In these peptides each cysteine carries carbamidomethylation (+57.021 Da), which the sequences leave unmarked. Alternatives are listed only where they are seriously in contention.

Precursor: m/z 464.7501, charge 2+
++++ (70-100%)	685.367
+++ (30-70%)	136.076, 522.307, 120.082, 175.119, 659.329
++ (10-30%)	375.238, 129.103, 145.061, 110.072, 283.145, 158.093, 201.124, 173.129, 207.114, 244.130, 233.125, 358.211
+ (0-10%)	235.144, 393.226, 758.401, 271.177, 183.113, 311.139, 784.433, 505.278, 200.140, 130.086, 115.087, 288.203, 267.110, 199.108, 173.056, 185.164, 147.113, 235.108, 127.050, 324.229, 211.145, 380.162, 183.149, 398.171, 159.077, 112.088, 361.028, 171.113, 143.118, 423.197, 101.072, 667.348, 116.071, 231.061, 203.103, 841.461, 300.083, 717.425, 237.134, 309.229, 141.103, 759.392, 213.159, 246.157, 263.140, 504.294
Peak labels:
175.119,y1
288.203,y2
375.238,y3
522.307,y4
685.367,y5
784.433,y6
841.461,y7
145.061,b2
244.130,b3
158.093,y1-NH3
271.177,y2-NH3
358.211,y3-NH3
504.294,y4-H2O
505.278,y4-NH3
667.348,y5-H2O
127.050,b2-H2O
173.129,int(SL-CO)
183.113,int(SL-H2O)
201.124,int(SL)
207.114,int(FS-CO)
235.108,int(FS)
235.144,int(VY-CO)
263.140,int(VY)
283.145,int(YF-CO)
311.139,int(YF)
380.162,int(YFS-H2O)
398.171,int(YFS)
112.088,imm R-NH3
120.082,imm F
136.076,imm Y
Candidates, best first:
* SGVYFSLR, almost certain
Modifications: none
Calculated monoisotopic mass: 927.4814 Da
Error: +4.6 ppm
Matched intensity: 71%
Neutral mass: 927.486 Da

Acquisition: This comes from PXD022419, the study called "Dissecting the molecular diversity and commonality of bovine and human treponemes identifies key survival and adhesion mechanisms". Sample details: material: cell pellet. Proteins were digested with trypsin. Tandem mass spectra were obtained on Q Exactive.